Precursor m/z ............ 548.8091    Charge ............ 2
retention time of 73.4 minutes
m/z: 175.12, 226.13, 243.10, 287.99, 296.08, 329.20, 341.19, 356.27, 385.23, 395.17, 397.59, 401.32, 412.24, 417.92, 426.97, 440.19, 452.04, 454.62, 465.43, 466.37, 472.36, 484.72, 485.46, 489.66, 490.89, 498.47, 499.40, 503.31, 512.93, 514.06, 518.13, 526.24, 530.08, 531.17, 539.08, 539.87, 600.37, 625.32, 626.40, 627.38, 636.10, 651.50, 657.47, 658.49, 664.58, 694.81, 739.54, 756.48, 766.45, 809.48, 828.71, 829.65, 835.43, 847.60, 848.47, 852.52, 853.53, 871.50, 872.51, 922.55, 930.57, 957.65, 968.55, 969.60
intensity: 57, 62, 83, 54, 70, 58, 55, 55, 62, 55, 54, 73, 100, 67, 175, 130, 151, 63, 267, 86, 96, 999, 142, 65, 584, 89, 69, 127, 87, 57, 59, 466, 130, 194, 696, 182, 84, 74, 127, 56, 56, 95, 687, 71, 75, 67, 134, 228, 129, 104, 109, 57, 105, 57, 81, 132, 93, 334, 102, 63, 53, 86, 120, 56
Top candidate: (+57.02)-APDVGQALLR [0.80]; or anything else [0.20]
Neutral mass: 1095.604 Da
Peak annotations:
| m/z | ion |
|---|---|
| 175.12 | y1 |
| 226.13 | b2 |
| 329.20 | y6++ |
| 341.19 | b3 |
| 401.32 | y3 |
| 412.24 | a4 |
| 440.19 | b4 |
| 472.36 | y4 |
| 484.72 | y9++ |
| 600.37 | y5 |
| 625.32 | b6 |
| 657.47 | y6 |
| 658.49 | y6 iso1 |
| 756.48 | y7 |
| 809.48 | b8 |
| 871.50 | y8 |
| 872.51 | y8 iso1 |
| 922.55 | b9 |
| 968.55 | y9 |
| 969.60 | y9 iso1 |

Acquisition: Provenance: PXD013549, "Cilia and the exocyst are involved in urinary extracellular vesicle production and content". The sample derives from Canis lupus familiaris. Sample details: strain: MDCK; material: extracellular vesicles from conditioned medium; medium: MEM with 5% exosome-depleted FBS; extract: ultracentrifugation pellet, tryptic digest. Cleaved with trypsin. Spectra from LTQ Orbitrap Elite. Expect fragment mass errors of up to 0.5 m/z.